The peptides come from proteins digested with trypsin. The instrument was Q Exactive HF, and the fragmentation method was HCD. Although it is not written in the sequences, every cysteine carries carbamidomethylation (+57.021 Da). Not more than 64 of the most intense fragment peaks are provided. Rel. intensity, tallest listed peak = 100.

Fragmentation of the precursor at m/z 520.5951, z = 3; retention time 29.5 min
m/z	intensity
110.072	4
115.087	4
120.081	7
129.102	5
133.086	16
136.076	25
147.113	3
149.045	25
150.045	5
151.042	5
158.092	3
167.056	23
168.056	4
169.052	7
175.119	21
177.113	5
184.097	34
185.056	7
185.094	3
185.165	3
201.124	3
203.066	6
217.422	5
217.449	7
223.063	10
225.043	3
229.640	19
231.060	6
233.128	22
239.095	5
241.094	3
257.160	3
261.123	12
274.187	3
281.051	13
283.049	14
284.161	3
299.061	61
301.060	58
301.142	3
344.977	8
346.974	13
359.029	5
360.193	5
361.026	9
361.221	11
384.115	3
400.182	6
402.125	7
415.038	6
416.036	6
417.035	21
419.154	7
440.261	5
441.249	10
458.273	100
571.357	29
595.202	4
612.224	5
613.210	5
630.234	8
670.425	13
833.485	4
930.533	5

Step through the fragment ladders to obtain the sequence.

The 3+ precursor at m/z 520.5951 corresponds to a neutral mass of 1558.763 Da.

y ions in order from the C-terminus, measured from water plus a proton (19.018):
y1 175.119: +156.101 = R
y2 274.187: +99.068 = V
y3 361.221: +87.034 = S
y4 458.273: +97.052 = P
y5 571.357: +113.084 = L/I
y6 670.425: +99.068 = V
y7 833.485: +163.060 = Y
y8 930.533: +97.048 = P
From the end of the y ladder to the whole peptide (MH+): 629.24 = a stretch that the mass alone does not identify

b-ion series, N-terminus onward, starting at 1.007 (a proton):
b2 231.060: +230.053 = perhaps D + D
b4 402.125: +171.065 = a gap that fits G + N (order open)
b? 630.234: +228.109 = a gap that fits D + L/I, or E + V, or M + P (order open)

From these steps alone: [230.053][171.065][228.109]PYVLPSVR. Each L may be isoleucine.

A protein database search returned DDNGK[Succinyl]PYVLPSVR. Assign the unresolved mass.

230.053: DD, 230.054 by calculation
171.065: NG, 171.064 by calculation
228.109: K[Succinyl], 228.111 by calculation
Calculated mass 1558.763 Da; observed 1558.763 Da.

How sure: almost certain
Peak labels:
175.119 → y1
274.187 → y2
361.221 → y3
458.273 → y4
229.640 → y4²⁺
571.357 → y5
670.425 → y6
833.485 → y7
930.533 → y8
231.060 → b2
402.125 → b4
630.234 → b5
158.092 → y1-NH3
257.160 → y2-NH3
440.261 → y4-H2O
441.249 → y4-NH3
384.115 → b4-H2O
612.224 → b5-H2O
613.210 → b5-NH3
203.066 → a2
284.161 → internal-PSV
360.193 → internal-PYV
400.182 → internal-NGK[Succinyl]
136.076 → immonium Y